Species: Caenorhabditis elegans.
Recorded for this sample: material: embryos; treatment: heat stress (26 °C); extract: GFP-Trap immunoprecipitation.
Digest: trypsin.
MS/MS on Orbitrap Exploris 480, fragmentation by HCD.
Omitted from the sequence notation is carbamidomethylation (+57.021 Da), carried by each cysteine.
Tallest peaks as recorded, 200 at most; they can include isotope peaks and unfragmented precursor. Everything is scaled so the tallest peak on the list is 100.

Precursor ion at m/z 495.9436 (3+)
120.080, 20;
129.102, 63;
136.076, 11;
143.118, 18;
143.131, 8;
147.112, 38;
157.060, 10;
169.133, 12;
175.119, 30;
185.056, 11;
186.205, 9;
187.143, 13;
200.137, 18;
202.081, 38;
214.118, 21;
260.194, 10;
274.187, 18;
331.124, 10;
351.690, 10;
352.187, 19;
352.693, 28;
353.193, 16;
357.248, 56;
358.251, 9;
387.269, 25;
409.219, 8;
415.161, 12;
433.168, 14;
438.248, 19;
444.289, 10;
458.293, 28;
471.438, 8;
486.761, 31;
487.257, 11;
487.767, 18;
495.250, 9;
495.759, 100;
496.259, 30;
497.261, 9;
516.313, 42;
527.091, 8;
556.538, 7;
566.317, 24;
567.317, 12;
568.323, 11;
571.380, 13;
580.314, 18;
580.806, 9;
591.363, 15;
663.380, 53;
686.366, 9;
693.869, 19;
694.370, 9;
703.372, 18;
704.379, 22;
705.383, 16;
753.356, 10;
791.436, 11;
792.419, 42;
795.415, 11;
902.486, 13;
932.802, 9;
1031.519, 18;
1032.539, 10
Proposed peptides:
1. VNLKESDELTPLK (prob. 99%)
Modifications: none | Calculated mass: 1484.8086 Da | Precursor mass error: +0.2 ppm | Cleavages seen: 10 of 12 | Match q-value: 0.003 | From protein: UDP-Glucose Glycoprotein glucosylTransferase (uggt-1, Q9GPA0) | Protein positions: 269-281 | Organism: Caenorhabditis elegans | Observed mass: 1484.809 Da | Stretches of unproven order: S6-E8
Fragment annotation: 147.11 -> y1 +K; 260.19 -> y2 +L; 357.25 -> y3 +P; 458.29 -> y4 +T; 571.38 -> y5 +L; 902.49 -> y8 +SDE; 1031.52 -> y9 +E; 580.31 -> y10 2+ +K; 693.87 -> y12 2+ +NL; 214.12 -> b2 +VN; 129.10 -> y1-H2O; 566.32 -> b5-H2O; 358.25 -> y3 isotope; 567.32 -> b5-H2O isotope; 694.37 -> y12 2+ isotope